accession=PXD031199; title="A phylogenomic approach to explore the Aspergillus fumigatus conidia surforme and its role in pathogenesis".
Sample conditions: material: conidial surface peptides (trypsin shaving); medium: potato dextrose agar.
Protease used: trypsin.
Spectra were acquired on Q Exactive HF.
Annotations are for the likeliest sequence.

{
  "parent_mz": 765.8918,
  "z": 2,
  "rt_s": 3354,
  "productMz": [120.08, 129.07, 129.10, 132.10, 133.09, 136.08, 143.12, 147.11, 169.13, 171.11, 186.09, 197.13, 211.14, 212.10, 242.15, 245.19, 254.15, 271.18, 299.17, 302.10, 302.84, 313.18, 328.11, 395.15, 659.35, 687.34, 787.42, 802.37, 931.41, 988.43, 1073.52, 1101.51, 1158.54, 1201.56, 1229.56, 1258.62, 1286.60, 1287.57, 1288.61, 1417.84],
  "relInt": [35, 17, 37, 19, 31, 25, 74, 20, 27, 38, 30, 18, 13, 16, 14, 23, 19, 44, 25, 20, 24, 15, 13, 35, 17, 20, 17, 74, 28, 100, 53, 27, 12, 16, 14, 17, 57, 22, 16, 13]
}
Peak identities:
  132.10 y1
  245.19 y2
  129.07 b2
  687.34 b7
  802.37 b8
  931.41 b9
  988.43 b10
  1101.51 b11
  1158.54 b12
  1286.60 b14
  659.35 a7
  1073.52 a11
  186.09 int(GAG)
  242.15 int(IGA)
  299.17 int(GIGA)
  302.10 int(DEG)
ID: AGDRTSVDEGIGAGLL
Confidence in the match: 0.99
Not ruled out: n/a
Modified residues: none; Error: +0.3 ppm; Intensity explained: 47%; Bonds covered: 9 of 15; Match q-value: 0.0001; Termini: one end was not made by the enzyme